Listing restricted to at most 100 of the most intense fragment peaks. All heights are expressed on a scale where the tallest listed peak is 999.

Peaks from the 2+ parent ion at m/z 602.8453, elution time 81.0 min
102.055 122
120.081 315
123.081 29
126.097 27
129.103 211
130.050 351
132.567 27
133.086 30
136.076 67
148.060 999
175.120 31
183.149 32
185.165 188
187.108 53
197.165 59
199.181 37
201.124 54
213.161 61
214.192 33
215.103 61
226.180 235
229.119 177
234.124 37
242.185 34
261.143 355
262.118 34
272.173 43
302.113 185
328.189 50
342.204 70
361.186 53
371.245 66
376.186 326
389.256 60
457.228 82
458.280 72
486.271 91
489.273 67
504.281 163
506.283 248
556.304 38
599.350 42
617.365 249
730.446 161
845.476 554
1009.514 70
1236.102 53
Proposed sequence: KLFDLLDVLE (confidence 99%)
Modified residues: none
Share of listed intensity explained: 75%
Bond coverage: 8 of 9
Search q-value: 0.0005
Observed mass: 1203.676 Da
Peptide ends: one end was not made by the enzyme
Stretches of unproven order: K1-L2
Ion assignments:
m/z 102.06: immonium E
m/z 120.08: immonium F
m/z 130.05: y1-H2O
m/z 148.06: y1
m/z 185.17: int VL-CO
m/z 187.11: int DV-CO
m/z 201.12: int DL-CO
m/z 213.16: int VL
m/z 214.19: a2
m/z 215.10: int DV
m/z 229.12: int DL
m/z 242.19: b2
m/z 261.14: y2
m/z 328.19: int LDV
m/z 342.20: y3-H2O
m/z 371.25: b3-H2O
m/z 376.19: int LFD
m/z 389.26: b3
m/z 457.23: y4-H2O
m/z 486.27: b4-H2O
m/z 489.27: int LFDL
m/z 504.28: b4
m/z 599.35: b5-H2O
m/z 617.37: b5
m/z 730.45: b6
m/z 845.48: b7

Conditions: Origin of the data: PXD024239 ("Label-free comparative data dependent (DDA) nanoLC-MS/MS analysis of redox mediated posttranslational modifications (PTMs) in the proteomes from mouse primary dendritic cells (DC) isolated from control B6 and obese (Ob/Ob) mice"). The sample material stems from Mus musculus. The study asks whether obesity and type 2 diabetes-like metabolic conditions increase glycation, glycoxidation and carbonylation of proteins in antigen presenting cells. Dendritic cells were isolated from leptin-deficient Ob/Ob mice and age-matched C57BL/6 controls in biological triplicates, and label-free bottom-up proteomics mapped redox-mediated post-translational modifications. Splenic dendritic cells (Flt3-L expanded) lysed; reduced (TCEP), alkylated (iodoacetamide), digested with Lys-C, trypsin and Glu-C; C18 desalted. Easy nLC 1000, 120 min gradient, Q Exactive HF positive DDA top15 HCD; technical duplicates. Digestion enzyme: trypsin. The mass spectrometer was Q Exactive HF.